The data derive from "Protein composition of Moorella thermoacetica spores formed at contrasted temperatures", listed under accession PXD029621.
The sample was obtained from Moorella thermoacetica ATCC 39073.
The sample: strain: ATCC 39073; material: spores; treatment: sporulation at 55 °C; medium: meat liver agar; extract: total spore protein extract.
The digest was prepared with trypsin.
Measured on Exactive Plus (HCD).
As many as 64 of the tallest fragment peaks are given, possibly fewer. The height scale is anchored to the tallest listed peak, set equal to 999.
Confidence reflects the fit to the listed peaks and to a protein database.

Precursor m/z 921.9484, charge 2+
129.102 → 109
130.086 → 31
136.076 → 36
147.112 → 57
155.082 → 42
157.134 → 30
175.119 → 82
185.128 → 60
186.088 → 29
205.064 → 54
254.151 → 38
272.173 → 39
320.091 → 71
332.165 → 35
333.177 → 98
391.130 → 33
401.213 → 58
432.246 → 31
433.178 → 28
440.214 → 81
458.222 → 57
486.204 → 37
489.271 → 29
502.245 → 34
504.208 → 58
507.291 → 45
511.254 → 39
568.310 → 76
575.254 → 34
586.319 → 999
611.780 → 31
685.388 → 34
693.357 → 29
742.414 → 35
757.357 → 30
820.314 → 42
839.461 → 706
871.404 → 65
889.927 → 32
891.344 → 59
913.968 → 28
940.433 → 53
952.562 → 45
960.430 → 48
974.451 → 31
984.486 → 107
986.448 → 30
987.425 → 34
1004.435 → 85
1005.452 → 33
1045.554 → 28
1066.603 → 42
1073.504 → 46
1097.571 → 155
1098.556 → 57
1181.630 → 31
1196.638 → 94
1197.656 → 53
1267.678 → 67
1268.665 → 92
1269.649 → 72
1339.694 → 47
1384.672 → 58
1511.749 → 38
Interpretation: ALM(ox)GDASDNIPGVPGVGEK, probability 0.99
Formula: C77H127N21O29S
Precursor mass error: -0.4 ppm
Matched intensity: 70%
Backbone bonds with an ion: 15 of 18
Measured neutral mass: 1841.882 Da
Order taken from the database: A1-L2, G4-D5, G17-E18
Peaks accounted for:
129.102 → 109 "y1-18"
130.086 → 31 "y1-17"
136.076 → 36 "?"
147.112 → 57 "y1"
155.082 → 42 "internal PG"
157.134 → 30 "a2"
175.119 → 82 "?"
185.128 → 60 "b2"
186.088 → 29 "?"
205.064 → 54 "internal M(ox)G"
254.151 → 38 "internal PGV"
272.173 → 39 "?"
320.091 → 71 "internal M(ox)GD"
332.165 → 35 "b3"
333.177 → 98 "y3"
391.130 → 33 "internal M(ox)GDA"
401.213 → 58 "?"
432.246 → 31 "y4"
433.178 → 28 "internal LM(ox)GD"
440.214 → 81 "b5-64"
458.222 → 57 "?"
486.204 → 37 "b5-18"
489.271 → 29 "y5"
502.245 → 34 "?"
504.208 → 58 "b5"
507.291 → 45 "internal PGVPGV"
511.254 → 39 "b6-64"
568.310 → 76 "y6-18"
575.254 → 34 "b6"
586.319 → 999 "y6"
611.780 → 31 "?"
685.388 → 34 "y7"
693.357 → 29 "?"
742.414 → 35 "y8"
757.357 → 30 "?"
820.314 → 42 "?"
839.461 → 706 "y9"
871.404 → 65 "?"
889.927 → 32 "?"
891.344 → 59 "b9"
913.968 → 28 "?"
940.433 → 53 "b10-64"
952.562 → 45 "y10"
960.430 → 48 "?"
974.451 → 31 "?"
984.486 → 107 "?"
986.448 → 30 "?"
987.425 → 34 "b10-17"
1004.435 → 85 "b10"
1005.452 → 33 "?"
1045.554 → 28 "?"
1066.603 → 42 "y11"
1073.504 → 46 "?"
1097.571 → 155 "?"
1098.556 → 57 "?"
1181.630 → 31 "y12"
1196.638 → 94 "?"
1197.656 → 53 "?"
1267.678 → 67 "?"
1268.665 → 92 "y13"
1269.649 → 72 "?"
1339.694 → 47 "y14"
1384.672 → 58 "?"
1511.749 → 38 "y16"